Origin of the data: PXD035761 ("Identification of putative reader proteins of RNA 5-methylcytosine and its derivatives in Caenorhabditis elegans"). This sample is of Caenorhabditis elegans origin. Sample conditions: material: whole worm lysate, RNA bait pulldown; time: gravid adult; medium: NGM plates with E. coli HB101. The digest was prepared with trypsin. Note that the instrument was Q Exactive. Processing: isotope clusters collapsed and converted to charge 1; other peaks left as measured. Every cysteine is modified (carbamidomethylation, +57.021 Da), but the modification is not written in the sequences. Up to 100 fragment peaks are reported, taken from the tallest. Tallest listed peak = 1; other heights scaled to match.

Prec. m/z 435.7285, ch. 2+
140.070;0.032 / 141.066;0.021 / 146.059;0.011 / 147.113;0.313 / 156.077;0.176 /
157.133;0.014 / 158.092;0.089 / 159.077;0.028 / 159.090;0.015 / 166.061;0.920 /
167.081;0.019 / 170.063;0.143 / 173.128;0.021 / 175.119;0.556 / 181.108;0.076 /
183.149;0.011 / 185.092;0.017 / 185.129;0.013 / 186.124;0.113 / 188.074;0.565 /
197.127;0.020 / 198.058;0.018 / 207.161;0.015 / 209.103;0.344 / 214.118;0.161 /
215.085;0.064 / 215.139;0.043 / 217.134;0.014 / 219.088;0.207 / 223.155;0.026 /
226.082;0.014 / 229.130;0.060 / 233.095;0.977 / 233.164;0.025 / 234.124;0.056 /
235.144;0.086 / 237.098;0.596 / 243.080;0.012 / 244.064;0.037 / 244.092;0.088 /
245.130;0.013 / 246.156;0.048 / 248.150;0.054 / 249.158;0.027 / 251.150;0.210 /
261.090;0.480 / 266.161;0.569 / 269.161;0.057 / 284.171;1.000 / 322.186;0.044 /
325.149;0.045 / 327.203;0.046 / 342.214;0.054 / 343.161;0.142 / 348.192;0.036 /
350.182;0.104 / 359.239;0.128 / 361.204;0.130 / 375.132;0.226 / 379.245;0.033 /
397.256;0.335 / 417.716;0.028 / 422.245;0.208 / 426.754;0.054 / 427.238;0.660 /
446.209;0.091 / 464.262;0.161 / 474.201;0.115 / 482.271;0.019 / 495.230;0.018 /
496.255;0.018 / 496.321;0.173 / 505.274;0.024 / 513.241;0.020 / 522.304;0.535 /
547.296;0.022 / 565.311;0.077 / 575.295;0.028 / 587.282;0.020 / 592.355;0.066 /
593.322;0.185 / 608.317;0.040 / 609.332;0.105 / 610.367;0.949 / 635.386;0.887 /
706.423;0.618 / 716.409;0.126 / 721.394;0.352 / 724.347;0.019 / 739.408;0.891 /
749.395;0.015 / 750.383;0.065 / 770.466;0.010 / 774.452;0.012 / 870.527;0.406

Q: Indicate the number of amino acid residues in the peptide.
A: The peptide has 7 residues.

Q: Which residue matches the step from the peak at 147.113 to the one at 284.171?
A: The match is histidine (H): gap 137.058, residue mass 137.059.

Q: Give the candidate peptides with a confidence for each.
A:
* MENVIHK - almost certain

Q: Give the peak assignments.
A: 147.11 [y(1)+] | 284.17 [y(2)+] | 397.26 [y(3)+] | 496.32 [y(4)+] | 610.37 [y(5)+] | 739.41 [y(6)+] | 261.09 [b(2)+] | 375.13 [b(3)+] | 474.20 [b(4)+] | 587.28 [b(5)+] | 724.35 [b(6)+] | 266.16 [y(2)-H2O+] | 379.25 [y(3)-H2O+] | 721.39 [y(6)-H2O+] | 361.20 [y(6)-H2O++] | 243.08 [b(2)-H2O+] | 233.10 [a(2)+] | 446.21 [a(4)+] | 325.15 [int. ENV-H2O] | 327.20 [int. NVI] | 343.16 [int. ENV] | 464.26 [int. NVIH]